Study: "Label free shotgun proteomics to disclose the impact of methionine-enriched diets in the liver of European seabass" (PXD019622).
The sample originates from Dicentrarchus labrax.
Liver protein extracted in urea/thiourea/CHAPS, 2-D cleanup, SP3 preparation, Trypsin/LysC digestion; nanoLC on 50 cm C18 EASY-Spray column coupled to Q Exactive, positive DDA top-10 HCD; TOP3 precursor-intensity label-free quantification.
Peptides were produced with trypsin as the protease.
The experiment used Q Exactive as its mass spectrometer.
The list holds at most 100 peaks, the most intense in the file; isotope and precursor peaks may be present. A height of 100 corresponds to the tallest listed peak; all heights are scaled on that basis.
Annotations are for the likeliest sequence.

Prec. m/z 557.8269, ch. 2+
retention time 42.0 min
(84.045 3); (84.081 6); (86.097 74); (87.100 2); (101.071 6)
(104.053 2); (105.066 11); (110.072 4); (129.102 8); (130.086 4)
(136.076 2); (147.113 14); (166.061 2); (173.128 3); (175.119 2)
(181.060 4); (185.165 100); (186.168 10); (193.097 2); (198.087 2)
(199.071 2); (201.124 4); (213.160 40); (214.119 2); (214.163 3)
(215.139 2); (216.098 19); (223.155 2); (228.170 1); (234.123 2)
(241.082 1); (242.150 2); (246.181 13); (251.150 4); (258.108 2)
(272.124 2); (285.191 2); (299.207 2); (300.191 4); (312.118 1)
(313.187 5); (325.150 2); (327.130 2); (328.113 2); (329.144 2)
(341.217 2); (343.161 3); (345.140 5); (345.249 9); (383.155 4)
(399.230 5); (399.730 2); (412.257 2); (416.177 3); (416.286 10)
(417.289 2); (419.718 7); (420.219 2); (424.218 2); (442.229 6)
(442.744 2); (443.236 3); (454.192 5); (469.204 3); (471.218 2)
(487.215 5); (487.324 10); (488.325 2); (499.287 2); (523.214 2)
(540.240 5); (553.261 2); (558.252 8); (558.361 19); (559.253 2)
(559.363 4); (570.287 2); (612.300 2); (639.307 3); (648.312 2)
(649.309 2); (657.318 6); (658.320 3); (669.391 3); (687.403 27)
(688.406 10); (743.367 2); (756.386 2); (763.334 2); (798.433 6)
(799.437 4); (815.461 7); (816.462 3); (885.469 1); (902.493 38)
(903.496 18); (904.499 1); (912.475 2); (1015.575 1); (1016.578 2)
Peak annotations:
Imm-E-H2O: 84.045
Imm-K-NH3: 84.081
Imm-L/I: 86.097
Imm-L/I M+1: 87.100
Imm-Q: 101.071
y1-H2O: 129.102
y1-NH3: 130.086
y1: 147.113
internal LS-CO: 173.128
a2: 185.165
a2 M+1: 186.168
internal SQ-H2O: 198.087
internal LS: 201.124
b2: 213.160
internal AAA: 214.119
b2 M+1: 214.163
internal SQ: 216.098
y2-H2O: 228.170
internal AAV: 242.150
y2: 246.181
internal QE: 258.108
internal EAA: 272.124
b3: 300.191
internal AAAV: 313.187
internal SQE-H2O: 327.130
internal QEA: 329.144
internal AAVV: 341.217
internal EAAA: 343.161
internal SQE: 345.140
y3: 345.249
y8-H2O^2: 399.230
y8-H2O^2 M+1: 399.730
internal SQEA: 416.177
y4: 416.286
y4 M+1: 417.289
y9-H2O^2: 442.744
y5: 487.324
y5 M+1: 488.325
y10-H2O^2: 499.287
y7-H2O: 669.391
y7: 687.403
y7 M+1: 688.406
y8-NH3: 798.433
y8-NH3 M+1: 799.437
y8: 815.461
y8 M+1: 816.462
y9-NH3: 885.469
y9: 902.493
y9 M+1: 903.496
y9 M+2: 904.499
y10: 1015.575
y10 M+1: 1016.578
Assignment: VLSQEAAAVVK (99%)
Formula: C49H87N13O16
Matched intensity: 76%
Bond coverage: 9 of 10
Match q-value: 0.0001
Neutral mass: 1113.639 Da
Residues whose order the peaks leave open: E5-A6